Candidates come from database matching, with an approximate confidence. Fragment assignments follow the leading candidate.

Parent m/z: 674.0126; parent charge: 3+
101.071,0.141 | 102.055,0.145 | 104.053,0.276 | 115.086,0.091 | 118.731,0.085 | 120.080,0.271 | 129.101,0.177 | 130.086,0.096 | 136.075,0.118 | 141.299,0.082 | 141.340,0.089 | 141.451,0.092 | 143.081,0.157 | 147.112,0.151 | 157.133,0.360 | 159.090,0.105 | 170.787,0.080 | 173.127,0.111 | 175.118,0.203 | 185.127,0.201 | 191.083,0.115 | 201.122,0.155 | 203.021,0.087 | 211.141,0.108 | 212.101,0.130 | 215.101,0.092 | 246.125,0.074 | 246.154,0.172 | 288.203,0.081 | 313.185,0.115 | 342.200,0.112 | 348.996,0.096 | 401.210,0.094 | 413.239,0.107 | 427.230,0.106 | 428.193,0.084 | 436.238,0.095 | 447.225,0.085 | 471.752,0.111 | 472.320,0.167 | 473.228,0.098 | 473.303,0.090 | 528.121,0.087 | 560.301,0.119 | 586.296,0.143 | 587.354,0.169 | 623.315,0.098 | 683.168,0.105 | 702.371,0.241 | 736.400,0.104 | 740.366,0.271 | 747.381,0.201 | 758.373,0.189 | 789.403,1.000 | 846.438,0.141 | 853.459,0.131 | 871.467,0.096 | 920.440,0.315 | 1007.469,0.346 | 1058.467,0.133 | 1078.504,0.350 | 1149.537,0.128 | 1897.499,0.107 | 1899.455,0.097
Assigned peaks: 175.118 [y1 +R]; 246.154 [y2 +A]; 472.320 [y4 +LL]; 587.354 [y5 +D]; 702.371 [y6 +D]; 789.403 [y7 +S]; 920.440 [y8 +M]; 1007.469 [y9 +S]; 1078.504 [y10 +A]; 1149.537 [y11 +A]; 185.127 [b2 +AI]; 313.185 [b3 +Q]; 586.296 [b5 +C(+57.02)L]; 758.373 [b7 +AT]; 871.467 [b8 +L]; 623.315 [y12-NH3^2+]; 740.366 [b7-H2O]; 853.459 [b8-H2O]; 157.133 [a2]; 115.086 [internal AA-CO]; 143.081 [internal AA]; 342.200 [internal DLL]; 101.071 [immonium Q]; 104.053 [immonium M]
Interpretation: AIQC(+57.02)LATLAASMSDDLLAR - 99%
Molecular formula: C84H146N24O29S2
Calculated monoisotopic mass: 2019.0129 Da
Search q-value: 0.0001
Observed mass: 2019.016 Da
Stretches of unproven order: A1-I2, C4-L5, A6-T7

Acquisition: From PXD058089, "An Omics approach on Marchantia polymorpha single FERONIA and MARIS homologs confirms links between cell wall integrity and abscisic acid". The sample analysed here came from Marchantia polymorpha. Sample conditions: run type: fraction series; material: thallus with rhizoids; pooled conditions: Tak-1, Tak-2, Mpfer-1, Mpmri-1; extract: strong cation exchange fractionation; fraction: SCX fraction 7. Enzyme: trypsin. Instrument: Q Exactive Plus; fragmentation: HCD.